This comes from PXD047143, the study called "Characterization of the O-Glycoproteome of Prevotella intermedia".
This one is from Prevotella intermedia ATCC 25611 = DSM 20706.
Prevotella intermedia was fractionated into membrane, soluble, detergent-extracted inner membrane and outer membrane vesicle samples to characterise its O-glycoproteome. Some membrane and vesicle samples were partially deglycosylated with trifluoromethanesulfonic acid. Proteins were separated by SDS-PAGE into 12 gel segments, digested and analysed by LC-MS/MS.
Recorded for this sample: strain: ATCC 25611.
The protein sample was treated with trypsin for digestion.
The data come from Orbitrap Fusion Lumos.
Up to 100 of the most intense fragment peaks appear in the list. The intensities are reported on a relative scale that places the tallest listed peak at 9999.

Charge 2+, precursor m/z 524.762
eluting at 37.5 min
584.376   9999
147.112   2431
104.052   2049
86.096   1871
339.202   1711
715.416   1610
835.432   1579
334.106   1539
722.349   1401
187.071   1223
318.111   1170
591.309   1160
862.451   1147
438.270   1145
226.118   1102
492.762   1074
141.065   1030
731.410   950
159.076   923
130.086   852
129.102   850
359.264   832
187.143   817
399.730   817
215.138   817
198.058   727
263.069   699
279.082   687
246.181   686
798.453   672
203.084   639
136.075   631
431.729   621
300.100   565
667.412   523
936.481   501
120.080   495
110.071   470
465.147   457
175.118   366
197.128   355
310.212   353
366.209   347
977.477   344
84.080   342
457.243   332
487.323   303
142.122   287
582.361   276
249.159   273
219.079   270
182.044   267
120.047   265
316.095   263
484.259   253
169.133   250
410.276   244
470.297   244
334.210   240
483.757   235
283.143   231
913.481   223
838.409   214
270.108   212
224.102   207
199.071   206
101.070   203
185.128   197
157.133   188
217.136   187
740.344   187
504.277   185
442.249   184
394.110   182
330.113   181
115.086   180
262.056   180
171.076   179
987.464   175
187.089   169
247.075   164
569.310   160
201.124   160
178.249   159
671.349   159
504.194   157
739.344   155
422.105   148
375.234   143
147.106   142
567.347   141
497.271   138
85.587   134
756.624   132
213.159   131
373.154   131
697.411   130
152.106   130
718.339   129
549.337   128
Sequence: ADM(+15.99)MPQLVK
Est. probability: 0.65
Lower-ranked matches: ADMM(+15.99)PQLVK (0.30)
The peaks do not settle the modification site.
Precursor neutral mass: 1047.509 Da
Peak annotations for the first candidate:
ion	m/z
K-NH3 immonium	84.080
L/I immonium	86.096
Q immonium	101.070
M immonium	104.052
y_1-H2O	129.102
y_1-NH3	130.086
y_1	147.112
a_2	159.076
b_2	187.071
internal LV	213.159
internal PQ	226.118
y_2	246.181
internal DM(+15.99)	263.069
b_3-CH4SO	270.108
internal M(+15.99)M	279.082
b_3-H2O	316.095
b_3	334.106
internal PQL	339.202
y_3	359.264
internal DM(+15.99)M	394.110
y_7-CH4SO²⁺	399.730
y_7²⁺	431.729
internal PQLV	438.270
b_4	465.147
y_4-NH3	470.297
y_4	487.323
precursor-CH4SO²⁺	492.762
internal M(+15.99)MPQ	504.194
y_5-NH3	567.347
y_5	584.376
y_6	715.416
b_7-CH4SO	739.344
y_7-CH4SO	798.453
b_8-CH4SO	838.409
y_7	862.451
y_8-CH4SO	913.481
y_8	977.477
Probably co-isolated: LTLMSESLR (2+, m/z 525.29): y_1 175.118, b_2 215.138, y_3 375.234, y_4 504.277, y_5 591.309, y_6 722.349, y_7 835.432, y_8 936.481